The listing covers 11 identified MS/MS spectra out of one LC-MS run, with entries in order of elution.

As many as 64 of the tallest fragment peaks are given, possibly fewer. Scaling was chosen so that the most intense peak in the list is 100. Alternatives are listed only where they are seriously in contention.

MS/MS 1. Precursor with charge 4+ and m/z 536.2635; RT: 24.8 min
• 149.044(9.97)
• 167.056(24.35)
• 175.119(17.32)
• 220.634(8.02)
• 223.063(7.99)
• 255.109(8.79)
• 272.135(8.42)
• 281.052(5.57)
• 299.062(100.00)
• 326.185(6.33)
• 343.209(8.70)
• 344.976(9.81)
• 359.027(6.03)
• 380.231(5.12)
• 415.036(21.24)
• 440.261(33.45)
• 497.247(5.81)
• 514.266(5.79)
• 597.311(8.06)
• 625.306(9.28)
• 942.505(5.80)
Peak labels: 175.119 = y1; 343.209 = y3; 440.261 = y4; 220.634 = y4^2; 272.135 = b2; 497.247 = b5; 625.306 = b6; 326.185 = y3-NH3; 255.109 = b2-NH3; 597.311 = a6
Best hit: DRPGAQPSHEGSKEEPPPAR
How sure: 0.90

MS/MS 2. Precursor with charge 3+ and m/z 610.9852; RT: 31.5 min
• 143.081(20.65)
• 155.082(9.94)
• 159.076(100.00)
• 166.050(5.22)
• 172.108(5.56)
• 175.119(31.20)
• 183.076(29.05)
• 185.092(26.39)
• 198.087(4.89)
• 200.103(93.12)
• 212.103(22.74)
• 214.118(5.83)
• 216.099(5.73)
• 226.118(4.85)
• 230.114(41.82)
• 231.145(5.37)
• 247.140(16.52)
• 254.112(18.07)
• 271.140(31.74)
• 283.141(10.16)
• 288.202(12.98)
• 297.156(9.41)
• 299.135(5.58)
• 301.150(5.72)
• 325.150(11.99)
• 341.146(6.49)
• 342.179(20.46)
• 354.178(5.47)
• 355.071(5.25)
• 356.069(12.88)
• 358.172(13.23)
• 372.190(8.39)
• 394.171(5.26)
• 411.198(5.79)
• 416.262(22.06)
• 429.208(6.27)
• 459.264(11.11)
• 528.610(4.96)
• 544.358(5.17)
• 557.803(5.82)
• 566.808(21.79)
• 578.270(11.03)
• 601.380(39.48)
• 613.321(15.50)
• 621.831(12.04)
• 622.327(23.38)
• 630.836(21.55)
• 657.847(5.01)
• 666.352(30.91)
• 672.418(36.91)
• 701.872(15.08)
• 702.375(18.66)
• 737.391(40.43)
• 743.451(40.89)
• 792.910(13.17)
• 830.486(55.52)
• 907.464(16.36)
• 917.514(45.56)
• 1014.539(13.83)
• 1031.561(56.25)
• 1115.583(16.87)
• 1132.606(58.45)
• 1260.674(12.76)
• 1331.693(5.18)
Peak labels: 175.119 = y1; 288.202 = y2; 416.262 = y3; 544.358 = y4; 601.380 = y5; 672.418 = y6; 743.451 = y7; 830.486 = y8; 917.514 = y9; 459.264 = y9^2; 1031.561 = y10; 1132.606 = y11; 566.808 = y11^2; 1260.674 = y12; 630.836 = y12^2; 1331.693 = y13; 666.352 = y13^2; 701.872 = y14^2; 737.391 = y15^2; 159.076 = b2; 230.114 = b3; 358.172 = b4; 429.208 = b5; 1014.539 = y10-NH3; 1115.583 = y11-NH3; 557.803 = y11-H2O^2; 621.831 = y12-H2O^2; 622.327 = y12-NH3^2; 657.847 = y13-NH3^2; 792.910 = y16-NH3^2; 212.103 = b3-H2O; 341.146 = b4-NH3; 411.198 = b5-H2O; 143.081 = int. AA; 172.108 = int. AQ-CO; 198.087 = int. TN-H2O; 200.103 = int. AQ; 214.118 = int. AAA; 216.099 = int. TN; 271.140 = int. AAQ; 283.141 = int. AQT-H2O; 301.150 = int. AQT; 342.179 = int. AAQA; 372.190 = int. AAQT; 702.375 = y14^2+i
Best hit: SAAQAAAQTNSSAAGKQLR
How sure: 0.99

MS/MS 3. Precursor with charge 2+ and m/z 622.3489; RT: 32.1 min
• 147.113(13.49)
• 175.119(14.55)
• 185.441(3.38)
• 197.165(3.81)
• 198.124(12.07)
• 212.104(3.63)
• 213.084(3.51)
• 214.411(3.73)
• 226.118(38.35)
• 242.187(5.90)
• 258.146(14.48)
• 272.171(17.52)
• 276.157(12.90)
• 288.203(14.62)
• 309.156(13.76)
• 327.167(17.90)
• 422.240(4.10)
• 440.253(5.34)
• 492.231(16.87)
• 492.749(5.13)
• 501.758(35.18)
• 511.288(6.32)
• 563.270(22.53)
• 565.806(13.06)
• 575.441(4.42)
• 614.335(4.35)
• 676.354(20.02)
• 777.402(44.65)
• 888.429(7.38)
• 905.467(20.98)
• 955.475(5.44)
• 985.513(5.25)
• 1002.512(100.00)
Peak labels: 147.113 = y1; 276.157 = y2; 492.231 = y4; 563.270 = y5; 676.354 = y6; 777.402 = y7; 905.467 = y8; 1002.512 = y9; 501.758 = y9^2; 565.806 = y10^2; 242.187 = b2; 258.146 = y2-H2O; 888.429 = y8-NH3; 492.749 = y9-H2O^2; 198.124 = int. PQ-CO; 226.118 = int. PQ; 309.156 = int. PQT-H2O; 327.167 = int. PQT; 440.253 = int. PQTL; 511.288 = int. PQTLA
Best hit: IKPQTLASEEK
How sure: 0.99

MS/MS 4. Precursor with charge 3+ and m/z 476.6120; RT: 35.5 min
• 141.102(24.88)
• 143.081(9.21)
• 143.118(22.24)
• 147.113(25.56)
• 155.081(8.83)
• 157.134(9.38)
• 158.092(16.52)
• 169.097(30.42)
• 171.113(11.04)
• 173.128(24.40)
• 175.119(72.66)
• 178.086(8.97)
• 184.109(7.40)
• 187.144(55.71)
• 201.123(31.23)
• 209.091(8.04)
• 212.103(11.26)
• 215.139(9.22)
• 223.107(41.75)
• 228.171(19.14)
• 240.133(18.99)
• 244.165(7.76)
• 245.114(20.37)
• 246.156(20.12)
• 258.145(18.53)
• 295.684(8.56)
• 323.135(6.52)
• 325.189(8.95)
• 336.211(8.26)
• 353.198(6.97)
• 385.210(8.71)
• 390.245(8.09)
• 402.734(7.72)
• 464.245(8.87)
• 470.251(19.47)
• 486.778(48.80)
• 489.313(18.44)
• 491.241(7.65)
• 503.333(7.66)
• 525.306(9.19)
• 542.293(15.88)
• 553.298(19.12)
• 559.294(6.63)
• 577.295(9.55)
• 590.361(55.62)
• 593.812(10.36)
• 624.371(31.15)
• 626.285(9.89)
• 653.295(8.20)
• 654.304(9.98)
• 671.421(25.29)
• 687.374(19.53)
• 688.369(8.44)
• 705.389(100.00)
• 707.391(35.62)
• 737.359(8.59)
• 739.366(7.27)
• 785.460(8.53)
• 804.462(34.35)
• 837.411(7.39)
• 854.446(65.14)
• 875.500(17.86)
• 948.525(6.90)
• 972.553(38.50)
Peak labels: 147.113 = y1; 489.313 = y4; 590.361 = y5; 295.684 = y5^2; 705.389 = y6; 353.198 = y6^2; 804.462 = y7; 402.734 = y7^2; 875.500 = y8; 972.553 = y9; 486.778 = y9^2; 228.171 = b2; 624.371 = b6; 687.374 = y6-H2O; 688.369 = y6-NH3; 542.293 = y10-H2O^2
Best hit: VKVEPAVDTSRVK
How sure: 0.99

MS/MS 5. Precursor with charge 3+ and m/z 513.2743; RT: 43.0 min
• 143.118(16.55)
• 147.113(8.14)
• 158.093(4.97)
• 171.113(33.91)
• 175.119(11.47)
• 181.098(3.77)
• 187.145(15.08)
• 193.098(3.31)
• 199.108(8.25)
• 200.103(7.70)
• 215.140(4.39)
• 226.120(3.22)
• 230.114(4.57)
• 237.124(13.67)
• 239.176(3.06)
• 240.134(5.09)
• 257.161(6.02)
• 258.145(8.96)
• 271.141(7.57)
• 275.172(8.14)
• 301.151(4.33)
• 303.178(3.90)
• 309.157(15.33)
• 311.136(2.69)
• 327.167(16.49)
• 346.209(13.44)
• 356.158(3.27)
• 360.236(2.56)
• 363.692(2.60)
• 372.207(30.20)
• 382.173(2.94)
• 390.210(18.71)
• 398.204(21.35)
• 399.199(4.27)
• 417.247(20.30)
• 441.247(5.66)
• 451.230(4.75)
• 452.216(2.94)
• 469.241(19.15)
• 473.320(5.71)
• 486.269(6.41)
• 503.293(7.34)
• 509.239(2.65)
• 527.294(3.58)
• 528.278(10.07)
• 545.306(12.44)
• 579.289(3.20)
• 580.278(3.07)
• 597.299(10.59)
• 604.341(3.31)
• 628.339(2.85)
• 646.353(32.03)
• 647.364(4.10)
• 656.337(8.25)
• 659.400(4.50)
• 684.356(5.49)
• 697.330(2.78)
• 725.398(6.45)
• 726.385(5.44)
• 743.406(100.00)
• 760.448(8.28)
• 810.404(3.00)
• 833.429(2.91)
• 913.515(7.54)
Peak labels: 175.119 = y1; 303.178 = y3; 390.210 = y4; 503.293 = y5; 604.341 = y6; 684.356 = y14^2; 171.113 = b2; 833.429 = b9; 158.093 = y1-NH3; 486.269 = y5-NH3; 143.118 = a2
Best hit: GLGYRGTAGTTISGAR
How sure: 0.90
Likely also present: TYTWLKGR, charge 2, m/z 512.78; its peaks: 360.236 = y3; 473.320 = y4; 659.400 = y5; 760.448 = y6

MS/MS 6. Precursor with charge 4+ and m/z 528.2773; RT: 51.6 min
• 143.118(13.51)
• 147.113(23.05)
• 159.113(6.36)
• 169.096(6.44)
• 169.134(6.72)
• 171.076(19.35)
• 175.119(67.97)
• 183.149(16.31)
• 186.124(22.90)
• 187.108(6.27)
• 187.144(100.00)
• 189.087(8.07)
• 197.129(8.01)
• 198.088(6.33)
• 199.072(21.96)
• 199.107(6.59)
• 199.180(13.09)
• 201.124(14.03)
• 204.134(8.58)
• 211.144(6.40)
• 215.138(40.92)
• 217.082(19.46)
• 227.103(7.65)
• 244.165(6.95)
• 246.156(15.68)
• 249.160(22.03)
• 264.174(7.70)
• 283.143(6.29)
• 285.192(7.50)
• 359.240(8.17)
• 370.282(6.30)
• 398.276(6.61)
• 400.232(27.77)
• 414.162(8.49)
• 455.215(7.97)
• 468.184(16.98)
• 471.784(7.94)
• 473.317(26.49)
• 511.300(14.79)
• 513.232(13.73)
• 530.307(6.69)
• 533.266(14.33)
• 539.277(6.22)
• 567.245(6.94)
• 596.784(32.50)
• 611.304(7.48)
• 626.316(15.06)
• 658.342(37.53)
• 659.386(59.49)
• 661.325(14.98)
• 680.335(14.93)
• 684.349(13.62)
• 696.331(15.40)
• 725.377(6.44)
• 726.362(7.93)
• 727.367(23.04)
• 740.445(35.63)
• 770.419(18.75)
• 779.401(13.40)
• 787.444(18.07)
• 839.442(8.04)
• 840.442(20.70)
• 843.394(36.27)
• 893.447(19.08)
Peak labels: 175.119 = y1; 473.317 = y4; 659.386 = y6; 787.444 = y7; 684.349 = y12^2; 726.362 = b13^2; 770.419 = y7-NH3; 198.088 = b2-H2O; 199.072 = b2-NH3; 414.162 = b4-H2O; 513.232 = b5-H2O; 626.316 = b6-H2O; 725.377 = b7-H2O; 539.277 = b10-H2O^2; 596.784 = b11-H2O^2; 468.184 = int. HTND
Best hit: QSSEVLVHTNDLQGEGLKR
How sure: 0.90

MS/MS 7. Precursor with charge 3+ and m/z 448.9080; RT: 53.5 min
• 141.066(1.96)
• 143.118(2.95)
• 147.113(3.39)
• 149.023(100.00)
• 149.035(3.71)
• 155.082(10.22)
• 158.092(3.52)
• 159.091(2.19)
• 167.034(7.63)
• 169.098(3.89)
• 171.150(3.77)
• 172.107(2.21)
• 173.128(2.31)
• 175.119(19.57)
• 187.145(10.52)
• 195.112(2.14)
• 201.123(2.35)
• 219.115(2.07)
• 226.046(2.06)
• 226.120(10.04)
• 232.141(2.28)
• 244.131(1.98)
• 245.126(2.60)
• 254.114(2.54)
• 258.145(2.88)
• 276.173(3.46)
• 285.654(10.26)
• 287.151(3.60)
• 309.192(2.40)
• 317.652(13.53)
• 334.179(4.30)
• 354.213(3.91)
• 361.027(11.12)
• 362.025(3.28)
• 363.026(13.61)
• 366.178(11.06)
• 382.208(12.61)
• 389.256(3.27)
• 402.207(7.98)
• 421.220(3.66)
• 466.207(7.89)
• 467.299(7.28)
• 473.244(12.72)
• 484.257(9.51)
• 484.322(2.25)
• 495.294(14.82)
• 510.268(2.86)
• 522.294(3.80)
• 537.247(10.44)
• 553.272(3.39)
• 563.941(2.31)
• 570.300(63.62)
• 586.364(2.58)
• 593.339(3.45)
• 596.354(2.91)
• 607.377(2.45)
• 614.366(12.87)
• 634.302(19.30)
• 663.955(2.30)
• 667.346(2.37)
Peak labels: 175.119 = y1; 232.141 = y2; 466.207 = y4; 537.247 = y5; 634.302 = y6; 317.652 = y6^2; 366.178 = y7^2; 276.173 = b2; 389.256 = b3; 614.366 = b6; 158.092 = y1-NH3; 402.207 = y4-CH4SO; 473.244 = y5-CH4SO; 570.300 = y6-CH4SO; 285.654 = y6-CH4SO^2; 334.179 = y7-CH4SO^2; 596.354 = b6-H2O; 226.120 = int. PGA
Best hit: FKIPGAPPASM[Oxidation]GR
How sure: 0.99

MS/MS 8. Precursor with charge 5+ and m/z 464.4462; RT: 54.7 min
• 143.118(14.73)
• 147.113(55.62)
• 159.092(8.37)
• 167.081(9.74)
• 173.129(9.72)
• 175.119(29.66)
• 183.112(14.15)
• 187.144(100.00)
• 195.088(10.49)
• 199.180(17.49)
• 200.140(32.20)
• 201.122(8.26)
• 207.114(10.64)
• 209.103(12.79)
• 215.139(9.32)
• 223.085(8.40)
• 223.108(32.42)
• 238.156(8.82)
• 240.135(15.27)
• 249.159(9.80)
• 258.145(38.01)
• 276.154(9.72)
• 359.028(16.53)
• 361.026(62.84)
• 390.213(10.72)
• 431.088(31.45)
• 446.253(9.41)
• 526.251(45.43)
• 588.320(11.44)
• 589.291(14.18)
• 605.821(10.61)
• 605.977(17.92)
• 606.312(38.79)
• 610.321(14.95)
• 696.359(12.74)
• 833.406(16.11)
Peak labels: 147.113 = y1; 276.154 = y2; 526.251 = y4; 696.359 = y6; 833.406 = y7; 605.977 = y16^3; 390.213 = b3; 258.145 = y2-H2O; 606.312 = y16^3+i
Best hit: FKNLASRPYSLHAHGLSYEK
How sure: 0.90

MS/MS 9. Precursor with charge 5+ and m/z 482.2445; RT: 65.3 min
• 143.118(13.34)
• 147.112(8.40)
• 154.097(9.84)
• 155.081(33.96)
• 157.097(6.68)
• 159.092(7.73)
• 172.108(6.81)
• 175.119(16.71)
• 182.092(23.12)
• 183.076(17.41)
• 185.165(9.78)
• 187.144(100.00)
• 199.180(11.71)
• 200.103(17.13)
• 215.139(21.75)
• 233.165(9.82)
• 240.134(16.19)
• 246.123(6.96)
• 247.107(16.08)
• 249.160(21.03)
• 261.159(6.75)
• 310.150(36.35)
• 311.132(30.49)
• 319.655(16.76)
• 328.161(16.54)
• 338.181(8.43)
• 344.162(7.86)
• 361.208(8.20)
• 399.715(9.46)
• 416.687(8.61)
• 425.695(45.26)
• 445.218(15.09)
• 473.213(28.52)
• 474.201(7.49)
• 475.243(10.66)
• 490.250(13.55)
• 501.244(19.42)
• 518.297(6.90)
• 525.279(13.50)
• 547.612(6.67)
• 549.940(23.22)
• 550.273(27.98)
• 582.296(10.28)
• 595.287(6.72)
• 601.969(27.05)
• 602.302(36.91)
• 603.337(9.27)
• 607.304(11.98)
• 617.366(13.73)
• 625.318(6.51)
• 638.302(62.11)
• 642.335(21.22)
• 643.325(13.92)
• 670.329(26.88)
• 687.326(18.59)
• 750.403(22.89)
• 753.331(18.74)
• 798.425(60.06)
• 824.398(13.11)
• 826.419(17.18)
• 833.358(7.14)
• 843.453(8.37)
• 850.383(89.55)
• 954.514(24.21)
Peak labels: 338.181 = y2; 501.244 = y3; 638.302 = y4; 319.655 = y4^2; 753.331 = y5; 850.383 = y6; 425.695 = y6^2; 824.398 = y13^2; 549.940 = y13^3; 601.969 = y15^3; 200.103 = b2; 328.161 = b3; 833.358 = y6-NH3; 416.687 = y6-H2O^2; 182.092 = b2-H2O; 183.076 = b2-NH3; 310.150 = b3-H2O; 311.132 = b3-NH3; 473.213 = b4-H2O; 474.201 = b4-NH3; 643.325 = b6-H2O; 172.108 = a2; 155.081 = int. GP; 157.097 = int. GV; 670.329 = int. PRDGPF; 550.273 = y13^3+i; 602.302 = y15^3+i
Best hit: QAQYLGVPRDGPFKPDHYRY
How sure: 0.90

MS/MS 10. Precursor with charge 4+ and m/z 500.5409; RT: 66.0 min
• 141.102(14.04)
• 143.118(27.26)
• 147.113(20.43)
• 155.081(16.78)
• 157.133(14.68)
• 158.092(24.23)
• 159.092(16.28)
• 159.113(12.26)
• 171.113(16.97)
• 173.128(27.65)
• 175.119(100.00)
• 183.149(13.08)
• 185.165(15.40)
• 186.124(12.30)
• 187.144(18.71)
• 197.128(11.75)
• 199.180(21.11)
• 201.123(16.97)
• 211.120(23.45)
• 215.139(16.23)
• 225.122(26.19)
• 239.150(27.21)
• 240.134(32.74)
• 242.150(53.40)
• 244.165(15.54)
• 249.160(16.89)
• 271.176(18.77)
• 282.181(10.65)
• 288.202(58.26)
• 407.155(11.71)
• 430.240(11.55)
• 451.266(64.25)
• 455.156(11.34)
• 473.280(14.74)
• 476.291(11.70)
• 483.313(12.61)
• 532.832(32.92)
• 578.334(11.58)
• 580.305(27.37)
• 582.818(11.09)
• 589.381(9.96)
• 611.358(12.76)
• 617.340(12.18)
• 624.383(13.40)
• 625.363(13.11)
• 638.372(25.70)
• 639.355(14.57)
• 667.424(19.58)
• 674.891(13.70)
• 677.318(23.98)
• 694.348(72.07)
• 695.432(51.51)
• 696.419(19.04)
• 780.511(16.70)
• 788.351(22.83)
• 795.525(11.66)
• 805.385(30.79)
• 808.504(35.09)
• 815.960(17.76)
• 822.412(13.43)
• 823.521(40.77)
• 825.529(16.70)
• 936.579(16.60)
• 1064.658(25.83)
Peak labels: 175.119 = y1; 288.202 = y2; 451.266 = y3; 580.305 = y4; 694.348 = y5; 822.412 = y6; 242.150 = b2; 625.363 = b6; 1064.658 = b10; 532.832 = b10^2; 589.381 = b11^2; 158.092 = y1-NH3; 271.176 = y2-NH3; 677.318 = y5-NH3; 805.385 = y6-NH3; 225.122 = b2-NH3; 407.155 = int. NEY; 624.383 = int. PASRVL
Best hit: IQKPASRVLAIQNEYLR
How sure: 0.99

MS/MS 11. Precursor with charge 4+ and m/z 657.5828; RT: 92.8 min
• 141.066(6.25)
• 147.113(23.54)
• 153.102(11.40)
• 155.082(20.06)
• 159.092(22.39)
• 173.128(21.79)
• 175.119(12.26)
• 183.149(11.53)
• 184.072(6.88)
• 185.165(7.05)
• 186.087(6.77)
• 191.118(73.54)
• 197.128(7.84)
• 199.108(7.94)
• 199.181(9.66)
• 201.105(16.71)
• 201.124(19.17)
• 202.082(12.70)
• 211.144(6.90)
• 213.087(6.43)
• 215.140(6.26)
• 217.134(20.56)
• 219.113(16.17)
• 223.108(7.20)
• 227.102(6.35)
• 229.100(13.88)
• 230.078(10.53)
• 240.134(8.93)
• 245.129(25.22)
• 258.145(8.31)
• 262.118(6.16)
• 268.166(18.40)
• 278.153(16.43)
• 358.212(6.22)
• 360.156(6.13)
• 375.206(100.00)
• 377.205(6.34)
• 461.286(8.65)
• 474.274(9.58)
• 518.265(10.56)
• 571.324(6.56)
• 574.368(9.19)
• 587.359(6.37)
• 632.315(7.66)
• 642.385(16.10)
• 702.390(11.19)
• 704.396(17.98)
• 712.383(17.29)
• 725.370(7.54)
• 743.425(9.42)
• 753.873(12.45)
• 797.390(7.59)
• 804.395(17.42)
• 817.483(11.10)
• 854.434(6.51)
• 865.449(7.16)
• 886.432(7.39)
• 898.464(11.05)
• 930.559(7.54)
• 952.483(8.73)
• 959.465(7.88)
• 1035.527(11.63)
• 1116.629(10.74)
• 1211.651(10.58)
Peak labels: 147.113 = y1; 278.153 = y2; 375.206 = y3; 474.274 = y4; 587.359 = y5; 702.390 = y6; 865.449 = y7; 952.483 = y8; 219.113 = b2; 191.118 = a2; 358.212 = int. PFI; 360.156 = int. DPF
Best hit: AFNDPFIQKEKEDLSYDLVPMK
How sure: 0.90

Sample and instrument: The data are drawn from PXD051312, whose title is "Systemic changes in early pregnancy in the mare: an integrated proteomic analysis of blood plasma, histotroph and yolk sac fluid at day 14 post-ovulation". The biological source of the sample is Equus caballus. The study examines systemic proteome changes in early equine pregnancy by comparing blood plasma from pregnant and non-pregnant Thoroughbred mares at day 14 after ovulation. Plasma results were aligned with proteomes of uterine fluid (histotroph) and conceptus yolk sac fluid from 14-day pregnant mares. For digestion, trypsin was used. These are HCD spectra.